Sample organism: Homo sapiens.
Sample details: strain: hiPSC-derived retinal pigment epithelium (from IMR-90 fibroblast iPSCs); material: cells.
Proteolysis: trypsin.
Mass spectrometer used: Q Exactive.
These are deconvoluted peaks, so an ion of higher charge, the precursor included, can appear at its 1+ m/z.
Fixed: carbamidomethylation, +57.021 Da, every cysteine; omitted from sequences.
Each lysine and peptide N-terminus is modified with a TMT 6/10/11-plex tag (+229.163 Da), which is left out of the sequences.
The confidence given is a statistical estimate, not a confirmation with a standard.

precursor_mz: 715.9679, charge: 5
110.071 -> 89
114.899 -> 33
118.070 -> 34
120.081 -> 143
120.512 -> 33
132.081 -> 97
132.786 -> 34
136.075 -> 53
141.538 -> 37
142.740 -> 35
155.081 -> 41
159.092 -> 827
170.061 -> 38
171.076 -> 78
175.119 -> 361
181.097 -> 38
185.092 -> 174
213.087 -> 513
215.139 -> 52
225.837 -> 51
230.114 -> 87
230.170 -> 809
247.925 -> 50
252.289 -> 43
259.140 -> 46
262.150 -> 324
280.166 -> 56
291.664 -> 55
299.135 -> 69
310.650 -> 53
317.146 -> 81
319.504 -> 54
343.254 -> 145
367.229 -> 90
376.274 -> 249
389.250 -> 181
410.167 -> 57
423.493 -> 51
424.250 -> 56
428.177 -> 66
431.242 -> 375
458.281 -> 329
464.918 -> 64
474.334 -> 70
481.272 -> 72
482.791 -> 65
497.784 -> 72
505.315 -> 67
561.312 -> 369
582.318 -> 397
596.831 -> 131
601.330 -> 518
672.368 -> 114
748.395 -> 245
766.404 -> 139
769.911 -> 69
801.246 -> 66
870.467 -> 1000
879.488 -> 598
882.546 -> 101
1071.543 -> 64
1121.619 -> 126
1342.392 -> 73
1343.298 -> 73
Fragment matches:
175.119: y1 +R
389.250: y3 +IT
601.330: y5 +PD
672.368: y6 +A
870.467: y8 +PT
367.229: b1 +H
481.272: b2 +N
582.318: b3 +T
291.664: b3++
766.404: b5 +PS
879.488: b6 +L
1121.619: b8 +LE
561.312: b8++
596.831: b9++ +A
259.140: y2-NH3
748.395: b5-H2O
431.242: b6-H2O++
185.092: PS internal
213.087: PD internal
215.139: LT internal
230.114: TQ internal
428.177: PDSQ internal
110.071: imm(H)
159.092: imm(W)
230.170: whole tag
Possible identities:
#1 HNTPSLLEAALTQEASTPDSQVWPTAPDITR: highly likely
PTMs: only the fixed ones
Chemical formula: C153[13C]4H248N41[15N]O53
Matched intensity: 70%
Bond coverage: 12 of 30
Precursor neutral mass: 3574.803 Da
Stretches of unproven order: P4-S5, L7-E8, A10-W23, P24-T25, P27-D28, I29-T30